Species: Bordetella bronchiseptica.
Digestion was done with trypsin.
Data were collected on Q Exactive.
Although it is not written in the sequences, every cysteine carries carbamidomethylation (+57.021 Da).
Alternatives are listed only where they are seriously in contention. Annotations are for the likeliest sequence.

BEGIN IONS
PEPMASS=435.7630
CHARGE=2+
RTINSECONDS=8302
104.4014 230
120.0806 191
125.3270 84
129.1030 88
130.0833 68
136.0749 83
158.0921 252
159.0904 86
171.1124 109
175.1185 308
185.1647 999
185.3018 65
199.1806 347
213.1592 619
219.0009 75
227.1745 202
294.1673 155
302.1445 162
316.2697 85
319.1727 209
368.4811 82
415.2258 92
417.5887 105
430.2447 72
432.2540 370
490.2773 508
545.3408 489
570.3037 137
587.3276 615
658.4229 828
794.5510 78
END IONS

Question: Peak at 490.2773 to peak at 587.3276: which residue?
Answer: The spacing comes out at 97.0503. That corresponds to proline (P), residue mass 97.0528.

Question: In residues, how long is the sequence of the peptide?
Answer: It has 8 residues.

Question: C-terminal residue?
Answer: Arginine, symbol R.

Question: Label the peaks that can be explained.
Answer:
587.33,y5
490.28,y4
175.12,y1
158.09,y1-NH3
120.08,Imm-F
294.17,y5++
570.30,y5-NH3
171.11,b2

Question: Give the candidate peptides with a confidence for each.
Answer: IGIPPAFR, strong, 95%
Apparently also in the isolation window: LVILISGR/2 at m/z 435.79, with b2 213.16, y3 319.17, y4 432.25, y5 545.34, y6 658.42